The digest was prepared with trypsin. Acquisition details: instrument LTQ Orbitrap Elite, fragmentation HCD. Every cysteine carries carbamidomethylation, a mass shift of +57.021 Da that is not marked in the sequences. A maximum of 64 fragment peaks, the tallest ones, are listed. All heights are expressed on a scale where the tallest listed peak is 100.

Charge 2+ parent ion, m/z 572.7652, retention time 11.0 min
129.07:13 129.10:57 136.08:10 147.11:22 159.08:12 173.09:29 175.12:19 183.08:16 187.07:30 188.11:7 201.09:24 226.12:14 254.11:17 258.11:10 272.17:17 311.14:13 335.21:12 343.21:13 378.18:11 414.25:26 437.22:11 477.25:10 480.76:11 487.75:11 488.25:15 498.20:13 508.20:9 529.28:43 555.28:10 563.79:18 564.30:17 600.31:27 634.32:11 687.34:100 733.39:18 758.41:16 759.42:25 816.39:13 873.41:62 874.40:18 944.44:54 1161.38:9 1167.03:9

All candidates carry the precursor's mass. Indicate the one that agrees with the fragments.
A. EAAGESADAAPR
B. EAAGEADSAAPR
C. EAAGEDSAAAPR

A

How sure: very high
Marked peaks: 175.12 y1 | 272.17 y2 | 343.21 y3 | 414.25 y4 | 529.28 y5 | 600.31 y6 | 687.34 y7 | 816.39 y8 | 873.41 y9 | 944.44 y10 | 201.09 b2 | 183.08 b2-H2O | 254.11 b3-H2O | 311.14 b4-H2O | 173.09 a2 | 129.07 int AG | 159.08 int SA | 187.07 int GE | 258.11 int AGE